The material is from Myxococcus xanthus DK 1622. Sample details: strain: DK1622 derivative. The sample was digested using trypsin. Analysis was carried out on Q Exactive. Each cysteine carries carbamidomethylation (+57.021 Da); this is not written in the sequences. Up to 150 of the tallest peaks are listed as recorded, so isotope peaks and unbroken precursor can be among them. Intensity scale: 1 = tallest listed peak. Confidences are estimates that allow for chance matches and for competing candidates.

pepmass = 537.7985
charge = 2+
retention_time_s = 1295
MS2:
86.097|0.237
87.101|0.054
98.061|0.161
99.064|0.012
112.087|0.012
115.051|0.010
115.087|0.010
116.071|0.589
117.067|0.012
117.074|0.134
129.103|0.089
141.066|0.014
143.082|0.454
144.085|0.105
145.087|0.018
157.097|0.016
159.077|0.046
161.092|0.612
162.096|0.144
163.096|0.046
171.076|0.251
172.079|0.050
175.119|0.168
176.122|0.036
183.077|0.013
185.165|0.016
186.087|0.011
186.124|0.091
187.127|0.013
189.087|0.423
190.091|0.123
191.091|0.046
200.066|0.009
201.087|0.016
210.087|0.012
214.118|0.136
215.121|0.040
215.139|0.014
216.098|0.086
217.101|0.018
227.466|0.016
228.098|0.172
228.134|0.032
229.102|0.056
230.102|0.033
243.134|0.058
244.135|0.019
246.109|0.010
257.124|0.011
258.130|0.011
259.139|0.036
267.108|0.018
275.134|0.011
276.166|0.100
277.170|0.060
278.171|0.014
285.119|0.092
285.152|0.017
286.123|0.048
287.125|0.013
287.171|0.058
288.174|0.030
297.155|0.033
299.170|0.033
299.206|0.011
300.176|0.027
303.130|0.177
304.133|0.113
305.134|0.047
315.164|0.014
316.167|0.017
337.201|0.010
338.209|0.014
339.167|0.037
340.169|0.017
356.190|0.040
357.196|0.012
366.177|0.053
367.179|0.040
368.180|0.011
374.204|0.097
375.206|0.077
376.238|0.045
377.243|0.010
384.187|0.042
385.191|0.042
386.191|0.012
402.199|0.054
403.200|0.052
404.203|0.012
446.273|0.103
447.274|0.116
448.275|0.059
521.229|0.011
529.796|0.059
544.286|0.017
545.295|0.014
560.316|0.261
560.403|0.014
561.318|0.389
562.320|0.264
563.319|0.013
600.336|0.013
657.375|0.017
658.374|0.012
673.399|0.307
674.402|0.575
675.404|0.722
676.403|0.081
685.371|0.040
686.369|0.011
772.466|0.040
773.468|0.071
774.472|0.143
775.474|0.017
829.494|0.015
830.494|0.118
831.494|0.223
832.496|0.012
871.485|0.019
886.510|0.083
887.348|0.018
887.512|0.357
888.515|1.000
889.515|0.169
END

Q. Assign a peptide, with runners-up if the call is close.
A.
- STGGVINAVTR (99%)

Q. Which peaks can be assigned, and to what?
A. y1 (175.119) | y2 (276.166) | y4 (446.273) | y5 (560.316) | y6 (673.399) | y6^2 (337.201) | y7 (772.466) | y8 (829.494) | y9 (886.510) | b2 (189.087) | b3 (246.109) | b4 (303.130) | b5 (402.199) | y2-NH3 (259.139) | b2-H2O (171.076) | b3-H2O (228.098) | b4-H2O (285.119) | b5-H2O (384.187) | a2 (161.092) | a4 (275.134) | a5 (374.204) | internal GGV (214.118) | internal TGG (216.098) | internal INA (299.170) | internal TGGV (315.164) | imm(L/I) (86.097) | imm(R-NH3) (112.087) | imm(L/I) 13C (87.101) | a2 13C (162.096) | b2-H2O 13C (172.079) | y1 13C (176.122) | b2 13C (190.091) | internal GGV 13C (215.121) | internal TGG 13C (217.101) | b3-H2O 13C (229.102)